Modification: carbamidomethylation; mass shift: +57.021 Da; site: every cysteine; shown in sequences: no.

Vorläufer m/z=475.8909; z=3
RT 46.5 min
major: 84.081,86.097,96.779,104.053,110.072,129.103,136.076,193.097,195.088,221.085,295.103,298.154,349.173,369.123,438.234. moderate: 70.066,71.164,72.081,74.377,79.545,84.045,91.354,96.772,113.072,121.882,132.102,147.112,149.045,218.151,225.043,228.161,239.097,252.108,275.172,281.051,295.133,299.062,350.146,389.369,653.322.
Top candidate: GYGHGIGMSQYGAK (highly likely, 90%)
Modified residues: none
Formula: C62H92N18O19S
Precursor error: +0.1 ppm
Share of listed intensity explained: 54%
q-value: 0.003
From protein: Amidase enhancer (lytB, Q02113)
Neutral mass: 1424.651 Da
Order taken from the database: G1-M8, S9-Q10
Peak identities: 84.05 = imm Q-NH3 | 84.08 = imm K-NH3 | 86.10 = imm L/I | 104.05 = imm M | 110.07 = imm H | 129.10 = y1-H2O | 136.08 = imm Y | 147.11 = y1 | 193.10 = a2 | 195.09 = internal GH | 218.15 = y2 | 252.11 = internal GHG | 275.17 = y3 | 438.23 = y4 | 653.32 = y6

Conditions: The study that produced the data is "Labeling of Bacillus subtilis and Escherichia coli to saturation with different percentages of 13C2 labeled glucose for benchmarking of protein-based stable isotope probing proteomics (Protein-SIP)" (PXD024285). Organisms in this study: Escherichia coli and Bacillus subtilis subsp. subtilis 6051-HGW. Sample details: strain: ATCC 6051; material: cells; medium: Bacillus minimal medium with glucose; treatment: glucose-2-13C labeling; dose: 0% 13C2 glucose (natural abundance). Digestion of the proteins employed trypsin. Peptides were fragmented with HCD and the spectra were recorded on Q Exactive Plus.